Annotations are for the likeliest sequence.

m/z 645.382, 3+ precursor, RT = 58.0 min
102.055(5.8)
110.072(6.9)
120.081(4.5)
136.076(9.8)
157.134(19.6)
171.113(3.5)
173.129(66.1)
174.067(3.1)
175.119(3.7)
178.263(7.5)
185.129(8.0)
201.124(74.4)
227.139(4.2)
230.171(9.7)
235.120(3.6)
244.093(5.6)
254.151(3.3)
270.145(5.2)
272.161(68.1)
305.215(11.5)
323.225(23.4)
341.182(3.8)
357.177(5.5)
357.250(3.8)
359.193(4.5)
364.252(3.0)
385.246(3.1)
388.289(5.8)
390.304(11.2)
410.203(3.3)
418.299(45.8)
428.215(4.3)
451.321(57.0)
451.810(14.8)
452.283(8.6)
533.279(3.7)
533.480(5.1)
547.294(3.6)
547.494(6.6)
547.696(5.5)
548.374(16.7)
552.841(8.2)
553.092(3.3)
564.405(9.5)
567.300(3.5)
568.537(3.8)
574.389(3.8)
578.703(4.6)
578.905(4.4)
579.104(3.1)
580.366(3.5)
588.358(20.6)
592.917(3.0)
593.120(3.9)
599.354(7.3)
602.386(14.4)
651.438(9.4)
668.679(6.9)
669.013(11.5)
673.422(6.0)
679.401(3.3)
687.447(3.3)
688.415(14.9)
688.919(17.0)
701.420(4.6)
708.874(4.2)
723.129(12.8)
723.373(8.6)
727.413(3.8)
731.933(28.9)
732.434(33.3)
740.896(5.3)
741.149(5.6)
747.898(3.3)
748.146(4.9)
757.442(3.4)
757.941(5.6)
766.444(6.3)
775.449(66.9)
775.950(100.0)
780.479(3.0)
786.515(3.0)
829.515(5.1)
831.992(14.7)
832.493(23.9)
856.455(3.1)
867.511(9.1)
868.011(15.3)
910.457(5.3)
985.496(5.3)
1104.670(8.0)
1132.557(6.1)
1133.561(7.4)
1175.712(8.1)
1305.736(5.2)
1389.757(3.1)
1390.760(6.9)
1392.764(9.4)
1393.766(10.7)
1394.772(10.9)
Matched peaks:
| m/z | ion |
|---|---|
| 451.321 | y1 |
| 548.374 | y2 |
| 451.810 | y5^2+ |
| 1104.670 | y7 |
| 552.841 | y7^2+ |
| 1175.712 | y8 |
| 588.358 | y8^2+ |
| 688.415 | y10^2+ |
| 731.933 | y11^2+ |
| 775.449 | y12^2+ |
| 831.992 | y13^2+ |
| 867.511 | y14^2+ |
| 201.124 | b2 |
| 272.161 | b3 |
| 385.246 | b4 |
| 687.447 | y3-NH3 |
| 786.515 | y4-NH3 |
| 766.444 | y12-H2O^2+ |
| 254.151 | b3-H2O |
| 173.129 | a2 |
| 357.250 | a4 |
| 157.134 | internal-LA-CO |
| 185.129 | internal-LA |
| 359.193 | internal-AISS |
| 305.215 | tag ion |
| 688.919 | y10^2+ 13C |
| 732.434 | y11^2+ 13C |
| 775.950 | y12^2+ 13C |
| 832.493 | y13^2+ 13C |
| 868.011 | y14^2+ 13C |
Matches: {"SLAISSSLASDVVRPK[TMTpro]": 0.99}
Modifications: a TMTpro tag on K16
Chemical formula: C78[13C]7H149N21[15N]2O27
Calculated mass: 1933.1169 Da
Explained intensity: 61%
Backbone bonds with an ion: 10 of 15
Taxon: Mus musculus
Order not shown by the fragments: S1-L2, S7-L8, S10-D11, V12-R14

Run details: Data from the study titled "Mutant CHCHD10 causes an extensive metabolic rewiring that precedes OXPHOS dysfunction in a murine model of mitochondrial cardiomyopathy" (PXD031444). The biological material was derived from Mus musculus. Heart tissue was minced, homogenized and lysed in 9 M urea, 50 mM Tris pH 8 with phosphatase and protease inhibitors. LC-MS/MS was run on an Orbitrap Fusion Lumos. Sample details: material: heart. Digested with trypsin. MS2 spectra: HCD, acquired on Orbitrap Fusion Lumos.